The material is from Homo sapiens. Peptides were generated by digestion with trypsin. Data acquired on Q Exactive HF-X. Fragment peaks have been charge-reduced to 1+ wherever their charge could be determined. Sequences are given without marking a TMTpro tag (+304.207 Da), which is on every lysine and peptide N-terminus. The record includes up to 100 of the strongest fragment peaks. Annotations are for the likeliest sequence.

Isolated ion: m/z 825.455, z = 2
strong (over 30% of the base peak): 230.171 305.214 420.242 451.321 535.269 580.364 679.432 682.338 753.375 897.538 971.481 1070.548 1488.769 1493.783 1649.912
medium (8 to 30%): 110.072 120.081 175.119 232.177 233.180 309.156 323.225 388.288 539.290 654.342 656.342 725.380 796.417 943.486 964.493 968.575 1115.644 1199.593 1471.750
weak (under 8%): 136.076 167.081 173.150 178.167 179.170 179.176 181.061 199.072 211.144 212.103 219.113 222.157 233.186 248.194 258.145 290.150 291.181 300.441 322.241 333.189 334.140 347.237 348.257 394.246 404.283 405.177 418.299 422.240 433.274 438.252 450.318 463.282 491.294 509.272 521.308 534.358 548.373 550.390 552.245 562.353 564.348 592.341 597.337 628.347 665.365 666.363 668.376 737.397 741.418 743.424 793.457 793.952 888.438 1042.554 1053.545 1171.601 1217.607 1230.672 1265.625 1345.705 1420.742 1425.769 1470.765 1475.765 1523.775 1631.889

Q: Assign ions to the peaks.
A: {"451.32": "y1 +K", "580.36": "y2 +E", "679.43": "y3 +V", "897.54": "y5 +AF", "968.58": "y6 +A", "1115.64": "y7 +F", "1230.67": "y8 +D", "420.24": "b1 +D", "535.27": "b2 +D", "682.34": "b3 +F", "753.38": "b4 +A", "971.48": "b6 +AF", "1070.55": "b7 +V", "1199.59": "b8 +E", "562.35": "y2-H2O", "654.34": "a3", "725.38": "a4", "943.49": "a6", "1042.55": "a7", "1171.60": "a8", "1649.91": "prec", "219.11": "internal-FA", "290.15": "internal-FAA", "334.14": "internal-DFA", "405.18": "internal-DFAA", "120.08": "Imm-F", "305.21": "cleaved tag"}

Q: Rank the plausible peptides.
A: DDFAAFVEK (99%)

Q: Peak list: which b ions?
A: b1, b2, b3, b4, b6, b7 and b8.

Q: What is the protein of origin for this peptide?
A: Albumin (ALB, P02768), residues 573 to 581.